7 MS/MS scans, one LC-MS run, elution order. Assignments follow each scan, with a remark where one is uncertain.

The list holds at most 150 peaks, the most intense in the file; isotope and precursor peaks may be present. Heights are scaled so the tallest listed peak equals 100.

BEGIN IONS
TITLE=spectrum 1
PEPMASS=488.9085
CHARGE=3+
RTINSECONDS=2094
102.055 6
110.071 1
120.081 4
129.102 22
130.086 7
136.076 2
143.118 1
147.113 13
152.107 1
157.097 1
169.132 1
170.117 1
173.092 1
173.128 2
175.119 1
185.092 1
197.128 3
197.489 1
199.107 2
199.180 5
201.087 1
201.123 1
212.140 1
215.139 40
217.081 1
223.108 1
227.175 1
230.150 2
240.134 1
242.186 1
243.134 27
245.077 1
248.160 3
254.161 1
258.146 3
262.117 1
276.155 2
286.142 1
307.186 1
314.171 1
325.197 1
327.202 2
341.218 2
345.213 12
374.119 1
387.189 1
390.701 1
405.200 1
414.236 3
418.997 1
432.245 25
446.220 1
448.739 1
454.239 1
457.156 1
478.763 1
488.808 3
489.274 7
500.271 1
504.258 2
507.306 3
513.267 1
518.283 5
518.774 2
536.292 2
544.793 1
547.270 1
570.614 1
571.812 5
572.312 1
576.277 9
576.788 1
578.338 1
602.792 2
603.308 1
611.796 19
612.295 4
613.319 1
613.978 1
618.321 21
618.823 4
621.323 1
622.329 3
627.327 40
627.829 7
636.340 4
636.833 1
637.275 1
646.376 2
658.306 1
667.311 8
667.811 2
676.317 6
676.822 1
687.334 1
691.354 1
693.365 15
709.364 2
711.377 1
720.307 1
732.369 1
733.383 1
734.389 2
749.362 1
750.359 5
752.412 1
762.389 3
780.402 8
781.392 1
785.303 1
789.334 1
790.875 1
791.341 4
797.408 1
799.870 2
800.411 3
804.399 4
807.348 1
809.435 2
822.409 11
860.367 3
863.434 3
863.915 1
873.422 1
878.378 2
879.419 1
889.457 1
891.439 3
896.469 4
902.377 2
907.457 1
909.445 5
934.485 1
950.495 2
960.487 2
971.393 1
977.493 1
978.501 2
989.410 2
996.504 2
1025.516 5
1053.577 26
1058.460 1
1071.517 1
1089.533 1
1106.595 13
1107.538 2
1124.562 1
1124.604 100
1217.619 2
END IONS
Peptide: LEAPRLS(ph)ADSPTK
Reliability: fairly high, 95%
Mass error: +1.1 ppm | Source protein: Uncharacterized protein (SMACR_07974, A0A8S8ZUF5) | Position in protein: 414-426
Peaks accounted for:
y11-H3PO4	1124.604
a2	215.139
y12-H3PO4++	627.327
b2	243.134
y10-H3PO4	1053.577
y4	432.245
y1-H2O	129.102
y11++	611.796
y1	147.113
y3	345.213
y10++	576.277
y12-H2O++	667.311
y12-H3PO4++ 13C	627.829
y1-NH3	130.086
Imm-E	102.055
y12++	676.317
y11++ 13C	612.295
y2	248.160
y4-H2O	414.236
y8-H3PO4	800.411
y11-H2O++	602.792
y3-H2O	327.202
internal PT	199.107
y12-H2O++ 13C	667.811
y2-H2O	230.150
internal APR	325.197
y7-H3PO4	687.334
internal SP	185.092
b3	314.171
internal PRLS(ph)AD	720.307
y5	547.270
internal SP-CO	157.097
y9-H3PO4++	478.763
internal EA-CO	173.092
y12++ 13C	676.822
internal PR	254.161
internal SPT	286.142
y7	785.303
internal EAPR	454.239
internal EA	201.087

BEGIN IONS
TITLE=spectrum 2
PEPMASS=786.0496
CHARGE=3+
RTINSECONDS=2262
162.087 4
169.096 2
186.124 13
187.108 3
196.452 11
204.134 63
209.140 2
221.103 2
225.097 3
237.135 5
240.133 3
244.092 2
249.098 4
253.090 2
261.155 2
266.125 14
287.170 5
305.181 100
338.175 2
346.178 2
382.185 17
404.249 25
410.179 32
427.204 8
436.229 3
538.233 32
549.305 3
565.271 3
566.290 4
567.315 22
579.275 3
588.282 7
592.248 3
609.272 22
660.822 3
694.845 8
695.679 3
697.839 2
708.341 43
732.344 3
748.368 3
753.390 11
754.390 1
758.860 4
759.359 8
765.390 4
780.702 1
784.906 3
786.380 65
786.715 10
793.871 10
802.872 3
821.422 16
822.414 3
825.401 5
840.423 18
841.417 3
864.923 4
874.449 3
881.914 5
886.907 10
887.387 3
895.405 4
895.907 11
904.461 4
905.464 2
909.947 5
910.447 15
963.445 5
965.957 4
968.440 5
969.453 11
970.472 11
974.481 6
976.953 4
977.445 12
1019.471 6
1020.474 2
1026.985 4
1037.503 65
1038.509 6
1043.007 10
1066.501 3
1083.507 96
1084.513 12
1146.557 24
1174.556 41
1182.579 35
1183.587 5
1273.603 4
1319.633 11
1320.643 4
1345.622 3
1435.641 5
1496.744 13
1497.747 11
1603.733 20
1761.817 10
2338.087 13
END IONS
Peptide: SGQHQAVLTDHVNESWYVTGK
Reliability: high, 99%
Mass error: +1.1 ppm | Source protein: Peptide N-acetyl-beta-D-glucosaminyl asparaginase amidase A N-terminal domain-containing protein (SMACR_08359, A0A8S8ZKQ0) | Position in protein: 483-503
Peaks accounted for:
y3	305.181
y9	1083.507
b10	1037.503
y2	204.134
b7	708.341
b11	1174.556
y10	1182.579
b4	410.179
b5	538.233
y4	404.249
a11	1146.557
y5	567.315
b6	609.272
b15	1603.733
y7	840.423
a4	382.185
b8	821.422
internal QH	266.125
y2-H2O	186.124
y9 13C	1084.513
y6	753.390
y8	969.453
y11	1319.633
b16-NH3++	886.907
b15-NH3++	793.871
y13-H2O++	759.359
b10 13C	1038.509
b10-H2O	1019.471
y3-H2O	287.170
b17-NH3++	968.440
y10 13C	1183.587
y16++	909.947
internal HV	237.135
b17++	976.953
b9-H2O	904.461
b14++	758.860
b16++	895.405
y11 13C	1320.643
b12	1273.603
y7-H2O	822.414
b6-NH3	592.248
y2-NH3	187.108
internal DH-CO	225.097
internal HQAV	436.229
y9-NH3	1066.501
b11-NH3++	579.275
y15++	874.449
y5-H2O	549.305
internal NE	244.092
internal HV-CO	209.140
b10-H2O 13C	1020.474
internal DH	253.090
b9-H2O 13C	905.464
y6 13C	754.390

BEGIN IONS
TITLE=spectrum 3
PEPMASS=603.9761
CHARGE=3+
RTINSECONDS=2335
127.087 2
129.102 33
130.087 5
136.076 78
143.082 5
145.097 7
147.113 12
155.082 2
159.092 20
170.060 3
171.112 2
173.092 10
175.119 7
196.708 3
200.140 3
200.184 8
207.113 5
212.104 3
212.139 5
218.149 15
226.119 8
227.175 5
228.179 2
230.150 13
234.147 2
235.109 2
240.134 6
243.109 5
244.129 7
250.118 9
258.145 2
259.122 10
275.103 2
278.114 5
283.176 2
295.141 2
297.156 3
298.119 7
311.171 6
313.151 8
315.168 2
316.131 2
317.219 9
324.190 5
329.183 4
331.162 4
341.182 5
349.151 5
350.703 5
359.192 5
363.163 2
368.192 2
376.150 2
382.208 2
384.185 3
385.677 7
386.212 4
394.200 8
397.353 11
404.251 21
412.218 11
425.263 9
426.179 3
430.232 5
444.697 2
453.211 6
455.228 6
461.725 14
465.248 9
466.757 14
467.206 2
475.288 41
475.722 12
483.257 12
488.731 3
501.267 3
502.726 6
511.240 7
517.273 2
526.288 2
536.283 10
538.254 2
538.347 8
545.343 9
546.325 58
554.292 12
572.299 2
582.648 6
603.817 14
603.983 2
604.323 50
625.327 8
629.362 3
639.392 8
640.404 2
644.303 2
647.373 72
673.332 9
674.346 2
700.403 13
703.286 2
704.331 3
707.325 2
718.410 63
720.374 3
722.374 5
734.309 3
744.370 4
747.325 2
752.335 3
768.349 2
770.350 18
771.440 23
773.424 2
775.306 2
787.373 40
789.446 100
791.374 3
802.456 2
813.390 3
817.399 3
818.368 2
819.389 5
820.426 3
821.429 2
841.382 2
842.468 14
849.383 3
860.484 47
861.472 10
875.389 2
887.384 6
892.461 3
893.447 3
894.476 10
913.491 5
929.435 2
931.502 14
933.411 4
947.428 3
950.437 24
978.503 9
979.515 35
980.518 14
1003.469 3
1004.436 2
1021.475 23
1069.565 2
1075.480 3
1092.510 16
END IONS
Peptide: NK(me)EWQSYAAATAASVAK
Reliability: medium, 65%
Lower-ranked matches: NKE(me)WQSYAAATAASVAK (very low, 15%); none of these (very low, 20%)
Same sequence; the site is what is uncertain.
Source protein: Kinesin light chain (SMACR_06355, A0A8S8ZHW1) | Position in protein: 346-362
Peaks accounted for for the first candidate:
y9	789.446
Imm-Y	136.076
y7	647.373
y8	718.410
y6	546.325
y10	860.484
y5	475.288
b6	787.373
y1-H2O	129.102
b7	950.437
y9-H2O	771.440
b8	1021.475
y4	404.251
Imm-W	159.092
b6-NH3	770.350
b9	1092.510
y2	218.149
y10-H2O	842.468
y8-H2O	700.403
b7++	475.722
y1	147.113
internal AT	173.092
y3	317.219
internal AAT-H2O	226.119
internal EW-H2O	298.119
internal AT-CO	145.097
b8++	511.240
b6-NH3++	385.677
internal AAT	244.129
b2-NH3	240.134
b8-NH3++	502.726
internal YA-CO	207.113
y8-H2O++	350.703
y7++	324.190
internal AA	143.082
y1-NH3	130.087
internal AASV	329.183
internal TAAS	331.162
b7-NH3	933.411
b9-NH3	1075.480
y2-H2O	200.140
b8-H2O	1003.469
y7-H2O	629.362
internal YA	235.109
internal ASV	258.145
internal AT-H2O	155.082
b7-NH3++	467.206
internal VA	171.112
internal AAAT	315.168
internal EW	316.131
b3-H2O	368.192

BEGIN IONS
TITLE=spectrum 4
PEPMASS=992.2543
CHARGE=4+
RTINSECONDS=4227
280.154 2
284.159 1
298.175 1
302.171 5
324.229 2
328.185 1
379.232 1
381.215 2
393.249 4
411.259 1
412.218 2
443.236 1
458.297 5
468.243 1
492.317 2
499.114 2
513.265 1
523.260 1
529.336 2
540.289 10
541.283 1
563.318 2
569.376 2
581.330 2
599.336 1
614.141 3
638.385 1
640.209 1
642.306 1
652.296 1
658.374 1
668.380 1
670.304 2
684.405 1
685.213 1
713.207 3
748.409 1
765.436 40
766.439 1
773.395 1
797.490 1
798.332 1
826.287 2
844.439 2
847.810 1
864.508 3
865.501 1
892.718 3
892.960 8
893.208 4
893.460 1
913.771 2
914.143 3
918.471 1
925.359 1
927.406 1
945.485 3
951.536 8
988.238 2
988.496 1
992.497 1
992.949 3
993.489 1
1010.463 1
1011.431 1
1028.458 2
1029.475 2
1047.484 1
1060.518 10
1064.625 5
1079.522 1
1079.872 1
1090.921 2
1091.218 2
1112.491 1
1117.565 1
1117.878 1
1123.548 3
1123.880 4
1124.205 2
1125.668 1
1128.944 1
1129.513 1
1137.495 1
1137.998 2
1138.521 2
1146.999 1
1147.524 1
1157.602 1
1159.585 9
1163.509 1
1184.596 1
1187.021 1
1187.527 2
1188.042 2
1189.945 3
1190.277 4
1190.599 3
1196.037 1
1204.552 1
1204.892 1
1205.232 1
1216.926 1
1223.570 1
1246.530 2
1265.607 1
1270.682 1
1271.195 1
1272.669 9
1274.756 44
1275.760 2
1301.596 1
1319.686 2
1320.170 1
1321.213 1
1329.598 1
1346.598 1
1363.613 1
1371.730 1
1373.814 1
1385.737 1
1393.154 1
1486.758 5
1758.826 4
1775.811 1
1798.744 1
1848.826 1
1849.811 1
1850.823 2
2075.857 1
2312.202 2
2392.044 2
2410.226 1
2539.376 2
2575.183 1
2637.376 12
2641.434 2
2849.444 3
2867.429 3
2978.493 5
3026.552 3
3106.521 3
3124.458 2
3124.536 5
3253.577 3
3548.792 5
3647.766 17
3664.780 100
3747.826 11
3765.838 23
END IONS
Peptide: SLTPSINEEQETPEVVRSS(ph)AEQTVPILSVPKPPGNR
Reliability: very low, 30%
Lower-ranked matches: SLTPSINEEQETPEVVRS(ph)SAEQTVPILSVPKPPGNR (very low, 25%); SLTPSINEEQETPEVVRSSAEQT(ph)VPILSVPKPPGNR (very low, 15%); SLTPSINEEQET(ph)PEVVRSSAEQTVPILSVPKPPGNR (very low, 5%); none of these (very low, 25%)
Same sequence; the site is what is uncertain.
Peaks accounted for for the first candidate:
y33	3664.780
y12	1274.756
y7	765.436
y34	3765.838
y33-NH3	3647.766
y24	2637.376
y34-H2O	3747.826
y5	540.289
y9	951.536
b3	302.171
y10	1064.625
y27-NH3	2978.493
y28	3124.536
y32+++ 13C	1190.277
y29	3253.577
y28-H3PO4	3026.552
y26	2867.429
y28-H2O	3106.521
y32+++	1189.945
y8	864.508
y26-H2O	2849.444
y12 13C	1275.760
b6-H2O	581.330
internal PIL	324.229
y21	2312.202
y24-H3PO4	2539.376
internal PSIN	412.218
internal PSINEE	670.304
b4-H2O	381.215
y5-NH3	523.260
y23++	1270.682
y13	1373.814
internal EVV	328.185
internal TVPI	411.259
internal PSI	298.175
b23-H2O	2575.183
y7-NH3	748.409
b12	1329.598
b5-H2O	468.243
y6	668.380
b24++	1346.598
y4	443.236
b3-H2O	284.159
y23++ 13C	1271.195
b6	599.336
y7 13C	766.439

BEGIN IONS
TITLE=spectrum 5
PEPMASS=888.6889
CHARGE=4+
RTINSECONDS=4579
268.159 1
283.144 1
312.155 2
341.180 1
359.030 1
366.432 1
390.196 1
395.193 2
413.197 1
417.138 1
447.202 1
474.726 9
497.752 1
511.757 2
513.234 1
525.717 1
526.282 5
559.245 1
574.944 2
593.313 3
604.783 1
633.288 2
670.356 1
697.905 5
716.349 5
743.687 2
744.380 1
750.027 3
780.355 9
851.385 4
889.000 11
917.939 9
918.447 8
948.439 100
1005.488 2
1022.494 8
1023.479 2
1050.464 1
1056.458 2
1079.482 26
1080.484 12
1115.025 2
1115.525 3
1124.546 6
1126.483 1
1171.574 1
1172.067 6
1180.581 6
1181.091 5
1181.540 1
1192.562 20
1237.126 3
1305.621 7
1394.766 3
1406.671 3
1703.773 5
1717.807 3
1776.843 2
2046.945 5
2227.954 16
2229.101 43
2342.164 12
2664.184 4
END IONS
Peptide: no peptide assigned

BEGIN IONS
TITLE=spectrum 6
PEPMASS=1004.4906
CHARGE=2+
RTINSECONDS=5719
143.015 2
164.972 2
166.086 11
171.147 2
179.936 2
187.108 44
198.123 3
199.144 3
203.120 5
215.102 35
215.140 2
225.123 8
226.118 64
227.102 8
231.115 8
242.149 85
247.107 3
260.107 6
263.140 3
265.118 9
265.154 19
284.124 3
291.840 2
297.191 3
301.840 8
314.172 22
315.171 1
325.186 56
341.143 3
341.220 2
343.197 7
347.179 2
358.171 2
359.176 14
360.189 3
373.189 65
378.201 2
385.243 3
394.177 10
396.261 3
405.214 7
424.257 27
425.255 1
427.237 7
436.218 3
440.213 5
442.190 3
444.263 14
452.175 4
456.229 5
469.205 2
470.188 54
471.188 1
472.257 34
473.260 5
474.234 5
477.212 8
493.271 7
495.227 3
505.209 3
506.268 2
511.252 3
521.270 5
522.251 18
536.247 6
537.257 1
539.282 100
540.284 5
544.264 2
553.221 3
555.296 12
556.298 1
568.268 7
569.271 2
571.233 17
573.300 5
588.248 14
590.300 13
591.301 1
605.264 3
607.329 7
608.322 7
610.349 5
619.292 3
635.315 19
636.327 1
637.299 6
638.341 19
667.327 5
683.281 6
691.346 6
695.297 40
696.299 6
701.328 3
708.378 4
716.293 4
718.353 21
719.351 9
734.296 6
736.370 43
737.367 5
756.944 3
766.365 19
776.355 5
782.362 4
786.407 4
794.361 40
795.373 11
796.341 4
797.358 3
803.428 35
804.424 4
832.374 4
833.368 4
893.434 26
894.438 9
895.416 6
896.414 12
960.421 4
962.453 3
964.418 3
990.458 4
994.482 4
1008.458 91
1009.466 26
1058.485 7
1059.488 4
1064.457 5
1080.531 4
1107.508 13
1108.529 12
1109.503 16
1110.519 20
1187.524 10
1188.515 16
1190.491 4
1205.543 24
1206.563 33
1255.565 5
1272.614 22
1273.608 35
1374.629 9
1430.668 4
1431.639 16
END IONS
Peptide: LQMVYTPEGGEPQVVDVF
Reliability: high, 99%
Mass error: +0.4 ppm | Source protein: Isocitrate dehydrogenase [NADP] (SMACR_06282, A0A8S8ZWI8) | Position in protein: 204-221
Peaks accounted for:
internal PQVVD	539.282
b2	242.149
b3	373.189
internal PQV	325.186
internal PEGGE	470.188
b6	736.370
y7	803.428
b4	472.257
internal PQVV	424.257
b11	1205.543
internal VVD	314.172
y12	1272.614
b6-H2O	718.353
b5	635.315
y2	265.154
b11-NH3	1188.515
internal QMV	359.176
a4	444.263
y1	166.086
internal MVY	394.177
b11-H2O	1187.524
b6-H2O 13C	719.351
b2-NH3	225.123
a5	607.329
b10-H2O	1058.485
b6 13C	737.367
b4 13C	473.260
internal PQVVD 13C	540.284
y12-NH3	1255.565
b13	1430.668
y7-NH3	786.407
b10-H2O 13C	1059.488
y7 13C	804.424
b8	962.453
internal PEGG	341.143
internal MVYT	495.227
internal PEG	284.124
internal PEGGE 13C	471.188

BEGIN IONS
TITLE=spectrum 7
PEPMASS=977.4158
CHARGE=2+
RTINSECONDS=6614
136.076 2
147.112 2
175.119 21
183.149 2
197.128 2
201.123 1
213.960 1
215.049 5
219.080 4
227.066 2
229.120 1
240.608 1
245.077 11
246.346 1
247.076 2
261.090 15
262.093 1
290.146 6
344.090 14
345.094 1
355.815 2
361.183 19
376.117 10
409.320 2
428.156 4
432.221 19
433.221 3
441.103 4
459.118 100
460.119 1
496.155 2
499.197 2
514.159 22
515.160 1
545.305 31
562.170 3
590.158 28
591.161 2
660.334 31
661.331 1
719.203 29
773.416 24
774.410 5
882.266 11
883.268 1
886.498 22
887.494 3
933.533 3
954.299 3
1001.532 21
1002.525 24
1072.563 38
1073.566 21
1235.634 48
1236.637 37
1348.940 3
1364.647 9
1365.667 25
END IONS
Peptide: C(pyrocam)AEDMEYADLLDLAADR
Reliability: medium, 75%
Lower-ranked matches: none of these (very low, 25%)
Peaks accounted for:
b4	459.118
y11	1235.634
y10	1072.563
y11 13C	1236.637
y6	660.334
y5	545.305
b6	719.203
b5	590.158
y7	773.416
y8	886.498
y9	1001.532
y10 13C	1073.566
y1	175.119
y4	432.221
y3	361.183
internal ME	261.090
b3	344.090
b7	882.266
internal ED	245.077
internal EDM	376.117
y2	290.146
b2	215.049
internal DM-CO	219.080
b4-H2O	441.103
y4 13C	433.221
y8 13C	887.494
internal DM	247.076
b5 13C	591.161
Imm-Y	136.076
internal ED-H2O	227.066
internal DL-CO	201.123
internal DL	229.120
b4 13C	460.119
b7 13C	883.268
b3 13C	345.094
internal ME 13C	262.093

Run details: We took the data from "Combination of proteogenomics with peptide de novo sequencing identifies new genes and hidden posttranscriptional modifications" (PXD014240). The sample under study is from Sordaria macrospora. The proteins underwent trypsin digestion.